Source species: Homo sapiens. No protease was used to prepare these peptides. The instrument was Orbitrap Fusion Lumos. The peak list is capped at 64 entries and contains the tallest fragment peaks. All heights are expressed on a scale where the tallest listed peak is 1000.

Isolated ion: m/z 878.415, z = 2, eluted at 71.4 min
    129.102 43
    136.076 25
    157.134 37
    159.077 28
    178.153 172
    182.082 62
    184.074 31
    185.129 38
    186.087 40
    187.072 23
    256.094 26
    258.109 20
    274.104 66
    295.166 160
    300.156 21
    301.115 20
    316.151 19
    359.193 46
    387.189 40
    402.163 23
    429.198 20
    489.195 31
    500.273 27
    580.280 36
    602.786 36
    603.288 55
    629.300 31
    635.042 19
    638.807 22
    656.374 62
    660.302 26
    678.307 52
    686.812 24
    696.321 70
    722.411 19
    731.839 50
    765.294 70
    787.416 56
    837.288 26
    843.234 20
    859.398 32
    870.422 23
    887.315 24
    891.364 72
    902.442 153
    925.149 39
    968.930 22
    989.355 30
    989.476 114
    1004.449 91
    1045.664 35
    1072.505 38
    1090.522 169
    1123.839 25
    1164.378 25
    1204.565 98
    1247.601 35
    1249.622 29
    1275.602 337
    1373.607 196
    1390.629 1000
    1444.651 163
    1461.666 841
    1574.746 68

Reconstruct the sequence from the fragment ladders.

Precursor record: m/z 878.415 | charge 2+ | neutral mass 1754.815 Da.

The b ladder begins at 1.007 (a proton) and is read from the N-terminus:
b2 159.077: +158.070 = a gap (could be A + S, or G + T, in either order)
b3 274.104: +115.027 = D
b4 387.189: +113.085 = L/I
b5 500.273: +113.084 = L/I
b6 656.374: +156.101 = R
b7 787.416: +131.042 = M
b8 902.442: +115.026 = D
b9 989.476: +87.034 = S
b10 1090.522: +101.046 = T
b11 1204.565: +114.043 = N
b12 1275.602: +71.037 = A
b13 1390.629: +115.027 = D
b14 1461.666: +71.037 = A
b15 1574.746: +113.080 = L/I
Step from the last b ion to MH+ less water: 163.07 = Y

That gives <gap 158.070>DLLRMDSTNADALY; these steps do not settle the rest. Leu and Ile weigh the same, so both are written L.

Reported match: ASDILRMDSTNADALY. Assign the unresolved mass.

The gap of 158.070 is AS, calculated 158.069.
The whole peptide comes to 1754.815 Da, against 1754.815 measured.

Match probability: 0.99
Fragment assignments: immonium Y = 136.076; AL-CO internal = 157.134; b2 = 159.077; y1 = 182.082; AL internal = 185.129; NA internal = 186.087; AD internal = 187.072; b3-H2O = 256.094; ADA internal = 258.109; b3 = 274.104; y2 = 295.166; DAL internal = 300.156; NAD internal = 301.115; SDI internal = 316.151; a4 = 359.193; b4 = 387.189; TNAD internal = 402.163; b5 = 500.273; b11²⁺ = 602.786; b12-H2O²⁺ = 629.300; b6 = 656.374; b13-H2O²⁺ = 686.812; b7 = 787.416; b8 = 902.442; b9 = 989.476; b10-H2O = 1072.505; b10 = 1090.522; b11 = 1204.565; a12 = 1247.601; b12 = 1275.602; b13-NH3 = 1373.607; b13 = 1390.629; b14-NH3 = 1444.651; b14 = 1461.666; b15 = 1574.746